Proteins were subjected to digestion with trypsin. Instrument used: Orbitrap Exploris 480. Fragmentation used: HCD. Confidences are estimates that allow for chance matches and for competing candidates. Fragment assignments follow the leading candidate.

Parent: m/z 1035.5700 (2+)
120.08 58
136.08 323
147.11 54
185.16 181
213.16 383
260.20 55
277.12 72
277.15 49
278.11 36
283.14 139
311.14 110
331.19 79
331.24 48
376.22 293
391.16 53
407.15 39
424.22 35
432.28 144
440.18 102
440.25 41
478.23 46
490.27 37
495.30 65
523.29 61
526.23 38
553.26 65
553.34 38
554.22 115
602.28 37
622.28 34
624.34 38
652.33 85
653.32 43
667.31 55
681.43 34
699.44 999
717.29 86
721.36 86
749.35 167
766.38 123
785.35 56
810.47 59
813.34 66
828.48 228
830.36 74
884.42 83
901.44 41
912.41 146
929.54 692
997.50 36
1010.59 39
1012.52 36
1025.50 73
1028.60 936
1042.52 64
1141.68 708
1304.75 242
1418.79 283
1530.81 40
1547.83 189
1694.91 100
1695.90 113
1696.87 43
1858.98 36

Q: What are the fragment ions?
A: y1+ +K at 147.11 | y2+ +L at 260.20 | y3+ +A at 331.24 | y4+ +T at 432.28 | y7+ +PGL at 699.44 | y8+ +E at 828.48 | y9+ +T at 929.54 | y10+ +V at 1028.60 | y11+ +I at 1141.68 | y12+ +Y at 1304.75 | y13+ +N at 1418.79 | y14+ +E at 1547.83 | y15+ +F at 1694.91 | b2+ +VL at 213.16 | b3+ +Y at 376.22 | b4+ +F at 523.29 | b5+ +E at 652.33 | b6+ +N at 766.38 | b8+ +YI at 1042.52 | y7-H2O+ at 681.43 | y8-H2O+ at 810.47 | y10-H2O+ at 1010.59 | y14-NH3+ at 1530.81 | b6-NH3+ at 749.35 | b7-NH3+ at 912.41 | b8-NH3+ at 1025.50 | a2+ at 185.16 | a4+ at 495.30 | a5+ at 624.34 | internal FE at 277.12 | internal LY at 277.15 | internal NY at 278.11 | internal YF-CO at 283.14 | internal YF at 311.14 | internal FEN at 391.16 | internal ENY at 407.15 | internal LYF at 424.22 | internal YFE at 440.18 | internal PGLTA at 440.25 | internal LYFE at 553.26 | internal YFEN at 554.22 | imm F at 120.08 | imm Y at 136.08

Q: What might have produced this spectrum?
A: VLYFENYIVTEPGLTALK 90%

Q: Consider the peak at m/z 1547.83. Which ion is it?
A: Ion y14+ is the peak at m/z 1547.83: the last 14 residues (ENYIVTEPGLTALK), charge 1+.

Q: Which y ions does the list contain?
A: y1, y2, y3, y4, y7, y8, y9, y10, y11, y12, y13, y14 and y15.